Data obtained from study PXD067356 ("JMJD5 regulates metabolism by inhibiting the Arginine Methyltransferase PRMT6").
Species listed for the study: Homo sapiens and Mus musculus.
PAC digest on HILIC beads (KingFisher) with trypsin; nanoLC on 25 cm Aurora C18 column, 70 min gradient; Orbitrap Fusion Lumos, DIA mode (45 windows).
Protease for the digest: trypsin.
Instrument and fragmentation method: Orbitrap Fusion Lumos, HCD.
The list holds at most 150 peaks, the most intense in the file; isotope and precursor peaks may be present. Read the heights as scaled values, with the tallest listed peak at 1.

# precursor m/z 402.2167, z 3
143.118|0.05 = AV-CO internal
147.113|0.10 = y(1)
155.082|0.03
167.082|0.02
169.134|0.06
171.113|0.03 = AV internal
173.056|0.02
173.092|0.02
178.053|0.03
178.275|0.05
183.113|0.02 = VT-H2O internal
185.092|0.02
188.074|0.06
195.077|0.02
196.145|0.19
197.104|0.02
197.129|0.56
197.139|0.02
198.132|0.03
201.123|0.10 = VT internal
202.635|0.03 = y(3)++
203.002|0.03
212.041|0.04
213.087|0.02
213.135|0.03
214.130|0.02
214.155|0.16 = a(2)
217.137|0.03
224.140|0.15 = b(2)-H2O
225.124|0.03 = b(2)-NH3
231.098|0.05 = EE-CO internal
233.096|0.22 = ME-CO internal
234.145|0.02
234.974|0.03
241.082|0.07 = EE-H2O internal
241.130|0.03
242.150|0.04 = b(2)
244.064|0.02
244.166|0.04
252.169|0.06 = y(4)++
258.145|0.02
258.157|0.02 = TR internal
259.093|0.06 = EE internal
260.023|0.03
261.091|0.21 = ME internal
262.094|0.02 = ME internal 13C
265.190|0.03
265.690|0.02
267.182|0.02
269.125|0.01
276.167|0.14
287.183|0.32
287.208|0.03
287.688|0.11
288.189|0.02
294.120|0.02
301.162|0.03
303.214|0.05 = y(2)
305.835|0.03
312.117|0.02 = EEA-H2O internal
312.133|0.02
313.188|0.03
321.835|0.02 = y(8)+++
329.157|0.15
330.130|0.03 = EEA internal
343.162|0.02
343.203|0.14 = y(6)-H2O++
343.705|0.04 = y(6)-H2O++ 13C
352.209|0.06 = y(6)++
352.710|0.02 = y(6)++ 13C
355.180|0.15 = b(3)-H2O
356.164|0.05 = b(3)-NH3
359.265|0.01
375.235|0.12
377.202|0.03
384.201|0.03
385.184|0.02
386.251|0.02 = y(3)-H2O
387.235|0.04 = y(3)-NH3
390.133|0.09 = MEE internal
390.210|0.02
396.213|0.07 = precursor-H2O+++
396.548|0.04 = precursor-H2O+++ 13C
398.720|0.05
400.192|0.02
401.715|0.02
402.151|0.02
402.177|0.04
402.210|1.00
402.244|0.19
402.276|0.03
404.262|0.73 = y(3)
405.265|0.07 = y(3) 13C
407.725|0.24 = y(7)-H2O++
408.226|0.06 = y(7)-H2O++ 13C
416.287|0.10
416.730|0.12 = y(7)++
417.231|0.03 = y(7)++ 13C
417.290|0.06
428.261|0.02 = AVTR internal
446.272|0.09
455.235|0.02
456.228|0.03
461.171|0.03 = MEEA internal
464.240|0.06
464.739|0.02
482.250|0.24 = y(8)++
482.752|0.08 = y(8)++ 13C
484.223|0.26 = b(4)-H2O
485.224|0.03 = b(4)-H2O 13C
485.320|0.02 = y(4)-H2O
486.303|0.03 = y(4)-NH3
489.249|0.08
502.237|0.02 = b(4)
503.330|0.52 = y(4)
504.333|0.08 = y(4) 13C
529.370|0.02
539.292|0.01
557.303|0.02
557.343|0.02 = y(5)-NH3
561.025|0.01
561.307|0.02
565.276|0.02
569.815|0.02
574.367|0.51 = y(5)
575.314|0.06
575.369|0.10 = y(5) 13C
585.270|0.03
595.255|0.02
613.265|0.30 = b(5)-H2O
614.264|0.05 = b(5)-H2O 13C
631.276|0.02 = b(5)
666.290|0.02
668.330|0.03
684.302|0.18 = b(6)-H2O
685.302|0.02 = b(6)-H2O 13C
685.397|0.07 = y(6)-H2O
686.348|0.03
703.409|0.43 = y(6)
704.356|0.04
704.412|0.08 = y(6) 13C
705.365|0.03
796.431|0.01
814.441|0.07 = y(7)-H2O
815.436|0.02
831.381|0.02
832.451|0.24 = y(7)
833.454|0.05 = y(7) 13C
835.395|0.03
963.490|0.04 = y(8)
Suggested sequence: QIMEEAVTRK (near certain)
Mass error: +0.1 ppm
Intensity explained: 58%
Bonds covered: 8 of 9
Order not shown by the fragments: Q1-I2